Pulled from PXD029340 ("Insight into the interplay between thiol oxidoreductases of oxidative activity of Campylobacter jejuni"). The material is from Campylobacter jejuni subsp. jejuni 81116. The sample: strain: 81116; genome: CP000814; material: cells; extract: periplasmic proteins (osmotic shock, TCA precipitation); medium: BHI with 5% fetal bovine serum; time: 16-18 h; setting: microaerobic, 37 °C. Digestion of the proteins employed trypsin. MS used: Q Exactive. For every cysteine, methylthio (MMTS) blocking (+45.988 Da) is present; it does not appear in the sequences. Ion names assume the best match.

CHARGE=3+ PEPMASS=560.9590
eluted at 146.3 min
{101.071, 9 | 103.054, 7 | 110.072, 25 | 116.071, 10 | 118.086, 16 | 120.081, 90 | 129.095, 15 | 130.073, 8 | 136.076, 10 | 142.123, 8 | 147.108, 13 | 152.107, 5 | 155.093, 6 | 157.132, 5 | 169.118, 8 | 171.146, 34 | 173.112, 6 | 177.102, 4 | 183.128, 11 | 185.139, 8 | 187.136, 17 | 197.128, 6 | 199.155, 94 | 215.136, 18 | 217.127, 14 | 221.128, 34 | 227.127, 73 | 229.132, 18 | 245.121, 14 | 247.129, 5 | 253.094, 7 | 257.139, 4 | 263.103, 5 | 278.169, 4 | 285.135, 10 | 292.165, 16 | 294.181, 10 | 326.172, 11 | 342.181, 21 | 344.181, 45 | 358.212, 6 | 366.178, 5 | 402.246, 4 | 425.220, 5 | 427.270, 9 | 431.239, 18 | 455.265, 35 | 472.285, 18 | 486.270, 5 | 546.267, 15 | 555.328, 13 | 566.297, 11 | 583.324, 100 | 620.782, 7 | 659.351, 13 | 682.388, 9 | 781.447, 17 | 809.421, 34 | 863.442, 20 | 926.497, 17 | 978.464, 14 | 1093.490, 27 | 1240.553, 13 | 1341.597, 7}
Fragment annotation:
mz,ion
294.181,y2
431.239,y3
546.267,y4
659.351,y5
863.442,y7
978.464,y8
1093.490,y9
1240.553,y10
620.782,y10 2+
1341.597,y11
366.178,internal IDH
110.072,immonium H
120.081,immonium F
Sequence: ILLTFDDGFIDHFK, probability 50%; else ILLTFDDGFLDHFK, probability 50%